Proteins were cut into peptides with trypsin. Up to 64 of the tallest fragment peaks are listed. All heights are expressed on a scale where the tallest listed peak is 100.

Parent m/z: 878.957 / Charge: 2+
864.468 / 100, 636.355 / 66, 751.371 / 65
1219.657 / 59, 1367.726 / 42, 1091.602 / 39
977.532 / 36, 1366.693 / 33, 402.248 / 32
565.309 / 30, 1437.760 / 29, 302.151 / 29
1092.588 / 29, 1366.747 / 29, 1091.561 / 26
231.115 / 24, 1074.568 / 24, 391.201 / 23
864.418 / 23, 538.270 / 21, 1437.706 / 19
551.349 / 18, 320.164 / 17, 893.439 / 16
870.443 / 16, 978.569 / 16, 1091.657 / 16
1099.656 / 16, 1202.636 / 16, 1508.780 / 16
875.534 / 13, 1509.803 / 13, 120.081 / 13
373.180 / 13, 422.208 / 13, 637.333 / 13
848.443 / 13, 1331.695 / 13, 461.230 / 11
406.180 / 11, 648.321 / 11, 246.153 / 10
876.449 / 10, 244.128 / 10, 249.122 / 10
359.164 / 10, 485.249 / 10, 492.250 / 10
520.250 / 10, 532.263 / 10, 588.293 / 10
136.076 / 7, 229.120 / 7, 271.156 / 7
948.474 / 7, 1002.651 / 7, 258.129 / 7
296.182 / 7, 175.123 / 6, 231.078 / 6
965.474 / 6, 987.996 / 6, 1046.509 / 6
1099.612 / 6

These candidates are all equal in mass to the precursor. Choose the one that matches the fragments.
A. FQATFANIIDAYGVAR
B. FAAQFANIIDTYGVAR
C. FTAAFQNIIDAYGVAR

Choice C, FTAAFQNIIDAYGVAR. In terms of matched b and y ions, the counts are 9 for A, 4 for B and 17 for C.

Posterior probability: 99%
Peak identities:
| m/z | ion |
|---|---|
| 120.081 | imm F |
| 136.076 | imm Y |
| 229.120 | internal-ID |
| 231.115 | b2-H2O |
| 244.128 | internal-TAA |
| 246.153 | y2 |
| 249.122 | b2 |
| 302.151 | b3-H2O |
| 320.164 | b3 |
| 373.180 | b4-H2O |
| 391.201 | b4 |
| 402.248 | y4 |
| 520.250 | b5-H2O |
| 538.270 | b5 |
| 565.309 | y5 |
| 636.355 | y6 |
| 648.321 | b6-H2O |
| 751.371 | y7 |
| 864.468 | y8 |
| 870.443 | parent-NH3++ |
| 893.439 | b8 |
| 977.532 | y9 |
| 1074.568 | y10-NH3 |
| 1091.602 | y10 |
| 1202.636 | y11-NH3 |
| 1219.657 | y11 |
| 1366.693 | y12 |
| 1437.760 | y13 |
| 1508.780 | y14 |